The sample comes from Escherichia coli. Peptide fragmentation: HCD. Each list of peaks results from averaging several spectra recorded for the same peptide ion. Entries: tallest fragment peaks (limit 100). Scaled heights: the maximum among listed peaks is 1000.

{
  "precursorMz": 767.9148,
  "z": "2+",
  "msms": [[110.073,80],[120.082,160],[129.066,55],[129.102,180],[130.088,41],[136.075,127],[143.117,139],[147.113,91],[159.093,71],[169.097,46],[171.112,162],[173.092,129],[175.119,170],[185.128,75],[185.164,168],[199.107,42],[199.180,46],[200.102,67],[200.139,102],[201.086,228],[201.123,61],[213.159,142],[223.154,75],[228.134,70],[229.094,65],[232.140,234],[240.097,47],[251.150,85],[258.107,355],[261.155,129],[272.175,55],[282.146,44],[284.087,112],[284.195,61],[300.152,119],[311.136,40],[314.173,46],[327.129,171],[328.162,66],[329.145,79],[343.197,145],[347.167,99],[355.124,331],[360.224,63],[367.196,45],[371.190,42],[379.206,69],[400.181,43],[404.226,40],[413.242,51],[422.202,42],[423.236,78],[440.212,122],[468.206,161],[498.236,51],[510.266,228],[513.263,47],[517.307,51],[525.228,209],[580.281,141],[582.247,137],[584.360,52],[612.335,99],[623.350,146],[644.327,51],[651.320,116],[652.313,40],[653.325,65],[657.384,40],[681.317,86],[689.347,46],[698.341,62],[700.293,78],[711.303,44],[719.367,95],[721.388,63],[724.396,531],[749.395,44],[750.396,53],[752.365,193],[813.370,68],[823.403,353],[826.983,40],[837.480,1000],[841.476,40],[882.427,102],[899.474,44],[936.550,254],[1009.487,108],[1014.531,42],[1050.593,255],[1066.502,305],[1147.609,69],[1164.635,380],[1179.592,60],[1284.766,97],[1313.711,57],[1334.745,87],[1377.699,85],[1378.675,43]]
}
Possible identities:
* AEGLNNVITLSTFR, probability 99%
Modifications: none
Elemental formula: C67H111N19O22
Monoisotopic mass: 1533.8151 Da
Matched intensity: 42%
From protein: Thiol peroxidase (tpx, P0A862)
Location: 97-110
Explained peaks: {"y_7": 837.480, "y_6": 724.396, "y_10": 1164.635, "b_3": 258.107, "y_9": 1050.593, "y_8": 936.550, "y_4": 510.266, "b_2": 201.086, "y_1": 175.119, "b_5-NH3": 468.206, "immonium F": 120.082, "y_5": 623.350, "a_4": 343.197, "b_6-NH3": 582.247, "a_2": 173.092, "EGL internal": 300.152, "y_12": 1334.745, "b_7-NH3": 681.317, "y_3": 423.236, "y_10-NH3": 1147.609, "NNV internal": 328.162, "b_7": 698.341, "b_3-H2O": 240.097, "EGL-H2O internal": 282.146, "b_4": 371.190}